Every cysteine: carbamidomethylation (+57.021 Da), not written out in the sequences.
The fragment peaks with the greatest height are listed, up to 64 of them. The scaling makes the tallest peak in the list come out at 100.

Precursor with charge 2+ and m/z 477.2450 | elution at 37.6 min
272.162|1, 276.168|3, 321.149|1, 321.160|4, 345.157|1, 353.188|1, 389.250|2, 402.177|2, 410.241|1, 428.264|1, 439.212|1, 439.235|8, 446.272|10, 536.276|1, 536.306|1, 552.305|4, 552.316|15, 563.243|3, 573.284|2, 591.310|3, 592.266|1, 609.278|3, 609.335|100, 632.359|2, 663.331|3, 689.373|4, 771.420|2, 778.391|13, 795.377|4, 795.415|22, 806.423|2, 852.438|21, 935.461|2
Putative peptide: TGWGLTRY
P(correct): 99%
Backbone bonds with an ion: 5 of 7
From protein: Chymotrypsinogen A (P00766)
Protein positions: 139-146
Protein's organism: Bos taurus
Neutral mass: 952.475 Da
Specificity: one end was not made by the enzyme
Stretches of unproven order: T6-Y8
Labelled peaks:
- 272.162: GLT internal
- 321.160: y2-NH3
- 345.157: b3
- 402.177: b4
- 428.264: GLTR internal
- 439.235: y3
- 552.316: y4
- 609.335: y5
- 778.391: y6-NH3
- 795.415: y6
- 852.438: y7

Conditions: Taxonomy: Arabidopsis thaliana. Recombinant proteins run on SDS-PAGE, Coomassie-stained bands excised and digested with trypsin or chymotrypsin; nano-LC C18 reversed-phase separation with data-dependent MS/MS on a timsTOF Pro (PASEF) or Orbitrap Fusion (HCD, ion trap MS2). The sample was digested using chymotrypsin.